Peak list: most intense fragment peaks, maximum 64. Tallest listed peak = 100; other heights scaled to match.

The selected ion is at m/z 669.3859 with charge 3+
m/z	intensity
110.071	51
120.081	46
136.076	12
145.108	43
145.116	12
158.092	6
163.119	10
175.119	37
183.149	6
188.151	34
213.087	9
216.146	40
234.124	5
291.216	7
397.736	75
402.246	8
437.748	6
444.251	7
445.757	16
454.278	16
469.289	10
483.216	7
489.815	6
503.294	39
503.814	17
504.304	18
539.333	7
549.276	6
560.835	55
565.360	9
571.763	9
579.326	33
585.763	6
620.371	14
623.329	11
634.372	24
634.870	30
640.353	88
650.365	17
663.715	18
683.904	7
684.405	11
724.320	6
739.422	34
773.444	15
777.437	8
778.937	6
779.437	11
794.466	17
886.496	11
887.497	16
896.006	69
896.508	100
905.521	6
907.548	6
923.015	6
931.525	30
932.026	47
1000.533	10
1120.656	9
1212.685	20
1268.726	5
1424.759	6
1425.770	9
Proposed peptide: [+144.1021]-APIRPDIVNFVHTNLR (99%)
Modifications: an iTRAQ 4-plex tag on the N-terminus
Calculated monoisotopic mass: 2005.1343 Da
Source protein: Large ribosomal subunit protein uL4 (RPL4, P36578)
Position in protein: 30-45
Precursor neutral mass: 2005.136 Da
Order taken from the database: P2-R4, P5-D6, N14-L15
Explained peaks:
110.071	51	immonium H
120.081	46	immonium F
136.076	12	?
145.108	43	intact tag
145.116	12	?
158.092	6	y1-17
163.119	10	?
175.119	37	y1
183.149	6	?
188.151	34	a1
213.087	9	int(PD)
216.146	40	b1
234.124	5	?
291.216	7	?
397.736	75	b6(2+)
402.246	8	y3
437.748	6	?
444.251	7	?
445.757	16	?
454.278	16	b7(2+)
469.289	10	?
483.216	7	?
489.815	6	?
503.294	39	y4
503.814	17	b8(2+)
504.304	18	?
539.333	7	?
549.276	6	?
560.835	55	b9(2+)
565.360	9	b4-17
571.763	9	?
579.326	33	int(PIRPD)
585.763	6	?
620.371	14	?
623.329	11	y5-17
634.372	24	b10(2+)
634.870	30	b10(2+) M+1
640.353	88	y5
650.365	17	?
663.715	18	prec-17(3+)
683.904	7	b11(2+)
684.405	11	b11(2+) M+1
724.320	6	?
739.422	34	y6
773.444	15	?
777.437	8	b6-17
778.937	6	?
779.437	11	?
794.466	17	b6
886.496	11	y7
887.497	16	y15-17(2+)
896.006	69	y15(2+)
896.508	100	y15(2+) M+1
905.521	6	?
907.548	6	b7
923.015	6	?
931.525	30	?
932.026	47	?
1000.533	10	y8
1120.656	9	b9
1212.685	20	y10
1268.726	5	?
1424.759	6	y12
1425.770	9	y12 M+1

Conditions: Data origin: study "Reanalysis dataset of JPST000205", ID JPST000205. The sample was obtained from Homo sapiens. Sample details: strain: HCT116; material: cells; health: colorectal cancer; itraq mix: metastatic clone (116, 117) vs non-metastatic parent clone (114, 115). Proteolysis was carried out with trypsin. Data were collected on LTQ Orbitrap Velos.